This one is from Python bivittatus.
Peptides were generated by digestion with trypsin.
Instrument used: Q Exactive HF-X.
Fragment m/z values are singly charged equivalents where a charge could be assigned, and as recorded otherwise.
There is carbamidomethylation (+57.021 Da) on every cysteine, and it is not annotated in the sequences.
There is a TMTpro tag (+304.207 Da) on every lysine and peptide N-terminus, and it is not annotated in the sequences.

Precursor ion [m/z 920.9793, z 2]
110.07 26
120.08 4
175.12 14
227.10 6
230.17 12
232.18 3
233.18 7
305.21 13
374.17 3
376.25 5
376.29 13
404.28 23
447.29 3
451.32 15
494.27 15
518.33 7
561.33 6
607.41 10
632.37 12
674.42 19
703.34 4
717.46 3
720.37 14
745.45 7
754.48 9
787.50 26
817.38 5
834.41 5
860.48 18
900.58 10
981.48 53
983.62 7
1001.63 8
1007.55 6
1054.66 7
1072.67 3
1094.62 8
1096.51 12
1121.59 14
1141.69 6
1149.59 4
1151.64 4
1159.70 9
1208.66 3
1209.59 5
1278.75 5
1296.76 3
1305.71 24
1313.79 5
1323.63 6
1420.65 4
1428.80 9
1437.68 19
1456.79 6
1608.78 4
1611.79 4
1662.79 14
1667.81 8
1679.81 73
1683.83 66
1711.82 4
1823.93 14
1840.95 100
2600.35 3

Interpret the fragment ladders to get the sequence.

Precursor neutral mass is 1839.944 Da (m/z 920.9793, charge state 2+).

y ions, from the C-terminus, starting at water plus a proton (19.018):
y1 175.12: +156.10 = R
y? 494.27: +319.15 = a gap consistent with R + Y
y? 720.37: +226.10 = a gap consistent with E + P
y? 834.41: +114.04 = N
y? 981.48: +147.07 = F
y? 1096.51: +115.03 = D
y? 1209.59: +113.08 = L/I
y? 1323.63: +114.04 = N
y? 1437.68: +114.05 = N
From the last y ion to the intact peptide (MH+): 403.27 = V with the terminal +304.21

From the N-terminus, the b series, with one proton (1.007) as its origin:
b1 404.28: +403.27 = V with the terminal +304.21
b2 518.33: +114.05 = N
b3 632.37: +114.04 = N
b4 745.45: +113.08 = L/I
b5 860.48: +115.03 = D
b6 1007.55: +147.07 = F
b7 1121.59: +114.04 = N

From these steps alone: VNNLDFN{226.10}{319.15}R. L = Leu or Ile.

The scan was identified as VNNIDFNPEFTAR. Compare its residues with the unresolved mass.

PE accounts for the 226.10 gap (calc. 226.095).
FTA accounts for the 319.15 gap (calc. 319.153).
Calculated mass 1839.944 Da; observed 1839.944 Da.

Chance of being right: 99%
Matched peaks: 120.08 -> immonium F | 175.12 -> y1 | 305.21 -> cleaved tag | 374.17 -> int(PEF) | 376.29 -> a1 | 404.28 -> b1 | 494.27 -> y4 | 518.33 -> b2 | 632.37 -> b3 | 703.34 -> y6-17 | 717.46 -> a4 | 720.37 -> y6 | 745.45 -> b4 | 817.38 -> y7-17 | 834.41 -> y7 | 860.48 -> b5 | 981.48 -> y8 | 1007.55 -> b6 | 1096.51 -> y9 | 1121.59 -> b7 | 1209.59 -> y10 | 1323.63 -> y11 | 1420.65 -> y12-17 | 1437.68 -> y12 | 1840.95 -> parent